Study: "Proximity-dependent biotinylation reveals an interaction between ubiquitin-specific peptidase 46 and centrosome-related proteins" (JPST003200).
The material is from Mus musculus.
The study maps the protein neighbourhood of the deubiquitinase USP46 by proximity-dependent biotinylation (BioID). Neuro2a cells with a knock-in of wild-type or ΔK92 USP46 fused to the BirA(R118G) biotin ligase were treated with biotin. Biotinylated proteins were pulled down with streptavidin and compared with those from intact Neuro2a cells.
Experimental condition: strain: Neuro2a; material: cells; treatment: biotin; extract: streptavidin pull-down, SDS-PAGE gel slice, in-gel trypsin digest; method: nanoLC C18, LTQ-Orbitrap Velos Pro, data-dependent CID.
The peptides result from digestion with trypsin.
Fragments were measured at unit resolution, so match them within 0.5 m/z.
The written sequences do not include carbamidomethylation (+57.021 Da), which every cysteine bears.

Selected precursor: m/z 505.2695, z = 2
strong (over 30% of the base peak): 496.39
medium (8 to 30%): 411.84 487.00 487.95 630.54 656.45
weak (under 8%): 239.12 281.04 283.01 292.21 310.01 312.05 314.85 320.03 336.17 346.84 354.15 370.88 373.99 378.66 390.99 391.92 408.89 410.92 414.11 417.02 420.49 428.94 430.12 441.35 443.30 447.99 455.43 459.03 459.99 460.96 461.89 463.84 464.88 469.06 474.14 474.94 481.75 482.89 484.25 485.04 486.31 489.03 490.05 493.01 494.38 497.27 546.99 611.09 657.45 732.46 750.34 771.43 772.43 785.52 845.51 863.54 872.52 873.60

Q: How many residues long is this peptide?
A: Residue count: 9.

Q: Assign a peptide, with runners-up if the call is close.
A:
- HTDPEGIIK (confidence 0.99)

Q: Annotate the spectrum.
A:
656.45	y6
771.43	y7
872.52	y8
239.12	b2
354.15	b3
750.34	b7
863.54	b8
496.39	prec-H2O++
657.45	y6 iso1
772.43	y7 iso1
873.60	y8 iso1

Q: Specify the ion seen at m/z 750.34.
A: That peak, m/z 750.34, is b7: the first 7 residues (HTDPEGI), charge 1+.